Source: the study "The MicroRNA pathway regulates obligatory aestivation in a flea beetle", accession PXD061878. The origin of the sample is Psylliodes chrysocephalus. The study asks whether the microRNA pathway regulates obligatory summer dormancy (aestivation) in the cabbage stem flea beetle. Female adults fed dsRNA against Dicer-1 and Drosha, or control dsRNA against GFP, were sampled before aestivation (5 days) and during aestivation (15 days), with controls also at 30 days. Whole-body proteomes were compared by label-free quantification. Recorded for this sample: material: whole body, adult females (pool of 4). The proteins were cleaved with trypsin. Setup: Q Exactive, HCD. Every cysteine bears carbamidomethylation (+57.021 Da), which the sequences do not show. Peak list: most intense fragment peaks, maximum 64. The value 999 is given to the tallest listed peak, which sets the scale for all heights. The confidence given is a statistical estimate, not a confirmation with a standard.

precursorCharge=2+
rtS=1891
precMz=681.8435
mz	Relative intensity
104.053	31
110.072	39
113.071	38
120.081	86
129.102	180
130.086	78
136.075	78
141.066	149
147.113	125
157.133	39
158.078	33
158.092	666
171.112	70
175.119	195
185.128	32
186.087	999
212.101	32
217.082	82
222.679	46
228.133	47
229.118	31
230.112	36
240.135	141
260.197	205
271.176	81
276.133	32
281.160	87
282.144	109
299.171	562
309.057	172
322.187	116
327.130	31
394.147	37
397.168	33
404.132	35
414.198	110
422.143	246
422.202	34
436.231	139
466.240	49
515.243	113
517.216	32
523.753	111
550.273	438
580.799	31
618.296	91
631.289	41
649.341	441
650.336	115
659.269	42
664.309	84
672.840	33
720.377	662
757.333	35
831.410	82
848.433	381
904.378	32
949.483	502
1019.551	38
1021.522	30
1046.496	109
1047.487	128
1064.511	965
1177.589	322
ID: NALDTQAVNNFR, high
Modified residues: none
Formula: C57H91N19O20
Monoisotopic mass: 1361.6688 Da
Matched intensity: 77%
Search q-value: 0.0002
Protein's organism: Psylliodes chrysocephalus
Neutral mass: 1361.672 Da
Stretches of unproven order: N1-A2
Peak labels: 175.119 [y1 +R]; 322.187 [y2 +F]; 436.231 [y3 +N]; 550.273 [y4 +N]; 649.341 [y5 +V]; 720.377 [y6 +A]; 848.433 [y7 +Q]; 949.483 [y8 +T]; 1064.511 [y9 +D]; 1177.589 [y10 +L]; 186.087 [b2 +NA]; 299.171 [b3 +L]; 414.198 [b4 +D]; 515.243 [b5 +T]; 831.410 [y7-NH3]; 466.240 [y8-H2O++]; 1046.496 [y9-H2O]; 1047.487 [y9-NH3]; 523.753 [y9-H2O++]; 281.160 [b3-H2O]; 282.144 [b3-NH3]; 397.168 [b4-NH3]; 158.092 [a2]; 271.176 [a3]; 672.840 [prec-H2O++]; 157.133 [internal-AL-CO]; 171.112 [internal-AV]; 185.128 [internal-AL]; 212.101 [internal-TQ-H2O]; 217.082 [internal-DT]; 229.118 [internal-LD]; 230.112 [internal-TQ]; 120.081 [Imm-F]